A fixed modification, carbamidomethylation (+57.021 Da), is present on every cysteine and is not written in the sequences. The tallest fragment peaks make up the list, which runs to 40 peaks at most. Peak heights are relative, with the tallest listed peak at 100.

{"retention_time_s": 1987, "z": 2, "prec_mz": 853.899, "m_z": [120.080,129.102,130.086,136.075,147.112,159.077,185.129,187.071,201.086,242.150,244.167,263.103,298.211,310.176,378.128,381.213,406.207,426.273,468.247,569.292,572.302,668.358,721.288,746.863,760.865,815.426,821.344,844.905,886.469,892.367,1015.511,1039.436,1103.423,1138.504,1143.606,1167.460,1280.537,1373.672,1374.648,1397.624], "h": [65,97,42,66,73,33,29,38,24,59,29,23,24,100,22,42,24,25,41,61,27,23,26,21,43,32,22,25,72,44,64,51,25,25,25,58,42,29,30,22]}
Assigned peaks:
mz,ion
147.112,y1
310.176,y2
381.213,y3
468.247,y4
569.292,y5
668.358,y6
815.426,y7
886.469,y8
1015.511,y9
1143.606,y10
572.302,y10++
1373.672,y12
760.865,y13++
187.071,b2
892.367,b8
1039.436,b9
1138.504,b10
1397.624,b13
129.102,y1-H2O
130.086,y1-NH3
159.077,a2
201.086,internal-EA
263.103,internal-FD
378.128,internal-FDD
120.080,imm F
136.075,imm Y
Best candidate: GEFDDKEAFVTSAYK
Conf.: high
Elemental formula: C77H111N17O27
Bonds covered: 12 of 14
Measured neutral mass: 1705.783 Da
Order not fixed by the main ion series: G1-E2

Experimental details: Fragmented using HCD. These are synthetic peptides, not a digest.